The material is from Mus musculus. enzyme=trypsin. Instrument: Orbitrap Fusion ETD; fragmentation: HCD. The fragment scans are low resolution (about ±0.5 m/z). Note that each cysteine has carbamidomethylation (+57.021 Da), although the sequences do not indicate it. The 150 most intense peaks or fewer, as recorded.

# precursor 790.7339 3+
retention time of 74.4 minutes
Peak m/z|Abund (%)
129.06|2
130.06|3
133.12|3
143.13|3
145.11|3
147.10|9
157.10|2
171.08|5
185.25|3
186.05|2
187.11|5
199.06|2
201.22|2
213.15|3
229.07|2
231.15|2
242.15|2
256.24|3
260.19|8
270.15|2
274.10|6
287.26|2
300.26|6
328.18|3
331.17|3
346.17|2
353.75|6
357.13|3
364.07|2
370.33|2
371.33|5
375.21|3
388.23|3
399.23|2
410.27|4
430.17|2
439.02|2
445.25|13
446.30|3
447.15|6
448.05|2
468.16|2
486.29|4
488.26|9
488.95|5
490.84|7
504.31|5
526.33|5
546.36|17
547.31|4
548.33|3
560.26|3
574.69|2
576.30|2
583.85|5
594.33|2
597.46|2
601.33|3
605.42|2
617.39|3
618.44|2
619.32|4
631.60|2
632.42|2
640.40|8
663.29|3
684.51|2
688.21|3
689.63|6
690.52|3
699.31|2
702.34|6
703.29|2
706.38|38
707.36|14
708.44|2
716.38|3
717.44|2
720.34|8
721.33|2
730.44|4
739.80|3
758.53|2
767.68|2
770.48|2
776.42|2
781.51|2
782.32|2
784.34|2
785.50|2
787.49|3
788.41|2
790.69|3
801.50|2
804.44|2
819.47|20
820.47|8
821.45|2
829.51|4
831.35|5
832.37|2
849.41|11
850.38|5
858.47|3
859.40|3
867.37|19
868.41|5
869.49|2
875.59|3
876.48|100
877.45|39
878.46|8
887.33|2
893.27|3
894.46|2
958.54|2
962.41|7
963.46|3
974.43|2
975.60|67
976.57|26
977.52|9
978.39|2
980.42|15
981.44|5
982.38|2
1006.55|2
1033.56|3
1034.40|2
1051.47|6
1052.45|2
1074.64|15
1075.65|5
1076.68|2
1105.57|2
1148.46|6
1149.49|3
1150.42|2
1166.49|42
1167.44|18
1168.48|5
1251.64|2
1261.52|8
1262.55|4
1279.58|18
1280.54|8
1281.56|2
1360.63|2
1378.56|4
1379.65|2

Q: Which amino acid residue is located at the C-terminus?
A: K, lysine.

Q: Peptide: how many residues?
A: The peptide has 21 residues.

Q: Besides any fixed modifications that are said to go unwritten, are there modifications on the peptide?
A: Nope.

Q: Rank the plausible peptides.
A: KAQPNSSYQSNIAHLNNENLK 85% / KAQPNSSYQSINAHLNNENLK 5%

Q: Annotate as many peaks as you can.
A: 147.10: y1, 260.19: y2, 617.39: y5, 1279.58: y11, 640.40: y11²⁺, 829.51: y14²⁺, 328.18: b3, 876.48: b8, 546.36: b10²⁺, 1280.54: y11 13C